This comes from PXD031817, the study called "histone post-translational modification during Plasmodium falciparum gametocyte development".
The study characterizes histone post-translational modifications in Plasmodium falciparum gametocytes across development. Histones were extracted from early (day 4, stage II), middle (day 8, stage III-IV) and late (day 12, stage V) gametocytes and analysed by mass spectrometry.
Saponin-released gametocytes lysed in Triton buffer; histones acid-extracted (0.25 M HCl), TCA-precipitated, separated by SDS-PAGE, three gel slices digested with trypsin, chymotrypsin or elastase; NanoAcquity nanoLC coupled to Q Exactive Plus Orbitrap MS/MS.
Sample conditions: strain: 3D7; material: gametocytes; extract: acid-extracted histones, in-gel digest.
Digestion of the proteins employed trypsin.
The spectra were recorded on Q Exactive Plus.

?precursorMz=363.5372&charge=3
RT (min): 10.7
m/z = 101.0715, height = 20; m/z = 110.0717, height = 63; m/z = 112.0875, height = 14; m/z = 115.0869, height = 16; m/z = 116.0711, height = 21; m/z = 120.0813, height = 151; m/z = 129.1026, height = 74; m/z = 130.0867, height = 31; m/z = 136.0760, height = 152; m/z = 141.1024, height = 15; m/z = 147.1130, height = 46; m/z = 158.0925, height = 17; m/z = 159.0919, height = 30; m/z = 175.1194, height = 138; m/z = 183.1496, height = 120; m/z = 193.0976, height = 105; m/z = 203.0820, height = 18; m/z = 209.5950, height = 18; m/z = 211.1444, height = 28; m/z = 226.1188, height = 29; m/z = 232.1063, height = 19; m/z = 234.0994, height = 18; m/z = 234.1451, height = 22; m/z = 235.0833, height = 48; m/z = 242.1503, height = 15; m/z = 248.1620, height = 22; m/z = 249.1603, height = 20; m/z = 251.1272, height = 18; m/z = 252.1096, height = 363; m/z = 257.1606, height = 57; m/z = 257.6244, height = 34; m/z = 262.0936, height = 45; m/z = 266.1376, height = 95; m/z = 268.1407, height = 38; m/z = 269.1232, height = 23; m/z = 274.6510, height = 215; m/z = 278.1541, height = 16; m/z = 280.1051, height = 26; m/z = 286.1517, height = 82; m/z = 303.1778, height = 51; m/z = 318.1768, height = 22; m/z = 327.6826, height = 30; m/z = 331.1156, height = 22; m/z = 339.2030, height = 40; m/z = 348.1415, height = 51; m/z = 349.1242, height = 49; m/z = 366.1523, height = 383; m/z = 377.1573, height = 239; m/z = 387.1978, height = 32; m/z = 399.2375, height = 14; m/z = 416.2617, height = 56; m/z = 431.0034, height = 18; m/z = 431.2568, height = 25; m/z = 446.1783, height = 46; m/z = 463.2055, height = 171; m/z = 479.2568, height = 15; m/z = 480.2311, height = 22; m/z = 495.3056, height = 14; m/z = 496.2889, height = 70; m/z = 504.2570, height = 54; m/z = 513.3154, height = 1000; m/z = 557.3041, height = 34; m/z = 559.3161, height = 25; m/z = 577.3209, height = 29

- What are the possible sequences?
  NHNPIPIQR
Estimated confidence: very strong, 99%

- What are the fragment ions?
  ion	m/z
y1	175.1194
y2	303.1778
y3	416.2617
y4	513.3154
y4^2	257.1606
b2	252.1096
b3	366.1523
b4	463.2055
b4^2	232.1063
y1-17	158.0925
y2-17	286.1517
y3-17	399.2375
y4-18	495.3056
y4-17	496.2889
b2-18	234.0994
b2-17	235.0833
b3-18	348.1415
b3-17	349.1242
b4-17	446.1783
internal PI-28	183.1496
internal PI	211.1444
internal IQ	242.1503
internal PIQ	339.2030
imm Q	101.0715
imm H	110.0717
imm R-17	112.0875

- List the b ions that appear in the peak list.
  b2, b3 and b4.

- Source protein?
  60 kDa chaperonin (PF3D7_1232100, Q8I0V3), residues 176 to 184.

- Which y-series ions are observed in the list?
  y1, y2, y3 and y4.

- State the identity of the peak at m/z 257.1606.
  Assignment for m/z 257.1606: y4^2, i.e. the last 4 residues (PIQR), charge 2+.